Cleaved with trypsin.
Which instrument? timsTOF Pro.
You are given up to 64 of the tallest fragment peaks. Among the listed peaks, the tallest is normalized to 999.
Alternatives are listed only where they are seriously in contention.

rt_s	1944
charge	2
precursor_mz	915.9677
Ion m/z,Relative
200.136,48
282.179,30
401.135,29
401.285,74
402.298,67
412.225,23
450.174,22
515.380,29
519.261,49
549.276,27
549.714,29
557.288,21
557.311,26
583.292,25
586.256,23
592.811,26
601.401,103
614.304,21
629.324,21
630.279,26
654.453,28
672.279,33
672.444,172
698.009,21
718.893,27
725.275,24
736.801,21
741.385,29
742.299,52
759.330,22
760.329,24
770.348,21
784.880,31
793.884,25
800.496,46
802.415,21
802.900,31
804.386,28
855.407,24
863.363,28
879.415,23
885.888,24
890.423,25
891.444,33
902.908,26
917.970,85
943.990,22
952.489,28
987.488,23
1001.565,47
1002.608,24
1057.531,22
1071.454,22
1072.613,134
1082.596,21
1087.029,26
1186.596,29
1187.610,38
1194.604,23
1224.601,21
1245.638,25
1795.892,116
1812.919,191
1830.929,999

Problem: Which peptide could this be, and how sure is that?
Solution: QVSSNNEASNQASLLLR - very high, 99%

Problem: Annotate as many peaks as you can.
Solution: {"precursor": 1830.929, "y6": 672.444, "y10": 1072.613, "y5": 601.401, "y3": 401.285, "b7-NH3": 742.299, "a2": 200.136, "y9": 1001.565, "y7": 800.496, "y11-NH3 2+": 592.811, "b6": 630.279, "y15-NH3 2+": 793.884, "b7": 759.330, "y15 2+": 802.415}

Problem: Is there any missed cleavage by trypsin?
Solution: No, none.

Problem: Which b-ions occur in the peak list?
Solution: b6 and b7.

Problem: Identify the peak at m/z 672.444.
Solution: For m/z 672.444, the assignment is y6: the last 6 residues (ASLLLR), charge 1+.